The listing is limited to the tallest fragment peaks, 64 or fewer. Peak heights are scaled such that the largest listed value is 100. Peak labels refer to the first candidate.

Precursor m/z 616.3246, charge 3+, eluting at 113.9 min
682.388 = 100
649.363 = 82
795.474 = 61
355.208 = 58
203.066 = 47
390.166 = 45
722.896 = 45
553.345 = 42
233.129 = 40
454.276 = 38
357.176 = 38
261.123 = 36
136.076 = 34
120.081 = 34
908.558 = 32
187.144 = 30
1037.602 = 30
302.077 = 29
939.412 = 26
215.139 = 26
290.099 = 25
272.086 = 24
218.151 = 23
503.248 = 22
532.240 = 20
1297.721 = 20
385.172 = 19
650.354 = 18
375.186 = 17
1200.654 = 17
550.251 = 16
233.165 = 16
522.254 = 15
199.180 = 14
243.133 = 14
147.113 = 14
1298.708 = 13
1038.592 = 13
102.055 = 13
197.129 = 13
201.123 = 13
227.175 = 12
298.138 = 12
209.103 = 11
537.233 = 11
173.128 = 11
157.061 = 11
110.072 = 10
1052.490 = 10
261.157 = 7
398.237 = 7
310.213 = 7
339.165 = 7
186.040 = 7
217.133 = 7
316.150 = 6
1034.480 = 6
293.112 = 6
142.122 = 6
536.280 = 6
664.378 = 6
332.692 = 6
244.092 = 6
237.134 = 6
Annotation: y1+ = 147.11, y2+ = 218.15, y3+ = 355.21, y4+ = 454.28, y5+ = 553.35, y6+ = 682.39, y7+ = 795.47, y7++ = 398.24, y8+ = 908.56, y9+ = 1037.60, y10+ = 1200.65, y11+ = 1297.72, y11++ = 649.36, y12++ = 722.90, b2+ = 203.07, b3+ = 290.10, b5+ = 550.25, b8+ = 939.41, b9+ = 1052.49, y2-NH3+ = 201.12, y6-H2O+ = 664.38, y6-H2O++ = 332.69, b2-NH3+ = 186.04, b3-H2O+ = 272.09, b4-H2O+ = 385.17, b5-H2O+ = 532.24, b9-H2O+ = 1034.48, a5+ = 522.25, int LL-CO = 199.18, int HA = 209.10, int EL-CO = 215.14, int LL = 227.18, int PY-CO = 233.13, int VH = 237.13, int EL = 243.13, int PY = 261.12, int YE = 293.11, int N[Deamidated]SL-H2O = 298.14, int N[Deamidated]SL = 316.15, int PYE = 390.17, int PYEL = 503.25, int FPYE = 537.23, Imm-E = 102.06, Imm-H = 110.07, Imm-F = 120.08, Imm-Y = 136.08
Putative peptide: SN[Deamidated]SLFPYELLEVVHAK (0.95)
Modifications: deamidation on N2
Elemental formula: C86H131N19O26
Calculated monoisotopic mass: 1845.9513 Da
Bond coverage: 14 of 15
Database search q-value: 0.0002
Observed mass: 1845.952 Da
Order taken from the database: S1-N2

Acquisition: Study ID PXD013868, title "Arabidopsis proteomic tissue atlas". Origin (species): Arabidopsis thaliana. The sample: strain: Columbia-0; genotype: wild type. The proteins had been digested by trypsin. Instrument = Q Exactive HF; fragmentation = HCD.